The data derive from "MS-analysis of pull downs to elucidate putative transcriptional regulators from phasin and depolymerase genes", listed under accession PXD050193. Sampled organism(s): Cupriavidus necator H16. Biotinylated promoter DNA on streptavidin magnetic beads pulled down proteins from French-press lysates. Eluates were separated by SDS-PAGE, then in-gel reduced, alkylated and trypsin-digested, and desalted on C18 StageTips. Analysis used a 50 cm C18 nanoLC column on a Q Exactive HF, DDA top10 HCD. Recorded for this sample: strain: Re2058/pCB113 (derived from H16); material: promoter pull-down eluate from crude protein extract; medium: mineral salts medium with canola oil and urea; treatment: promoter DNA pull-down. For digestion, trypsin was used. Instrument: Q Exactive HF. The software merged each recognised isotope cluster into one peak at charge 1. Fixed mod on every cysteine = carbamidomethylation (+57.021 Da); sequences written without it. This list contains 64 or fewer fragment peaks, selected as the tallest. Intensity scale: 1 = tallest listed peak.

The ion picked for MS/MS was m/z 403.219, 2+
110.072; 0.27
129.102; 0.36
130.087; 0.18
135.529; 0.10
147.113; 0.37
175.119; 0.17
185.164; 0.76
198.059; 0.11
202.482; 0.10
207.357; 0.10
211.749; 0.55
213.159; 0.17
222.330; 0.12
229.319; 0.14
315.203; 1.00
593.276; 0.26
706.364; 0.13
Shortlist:
1. VLMM(+15.99)PAK (confidence 55%)
2. VLM(+15.99)MPAK (confidence 45%)
From protein: Small ribosomal subunit protein uS5 (rpsE, Q0K636)
Precursor neutral mass: 804.423 Da
Annotation for the first candidate:
315.20,y3
185.16,a2
147.11,y1
129.10,y1-18
593.28,y5
130.09,y1-17
213.16,b2
706.36,y6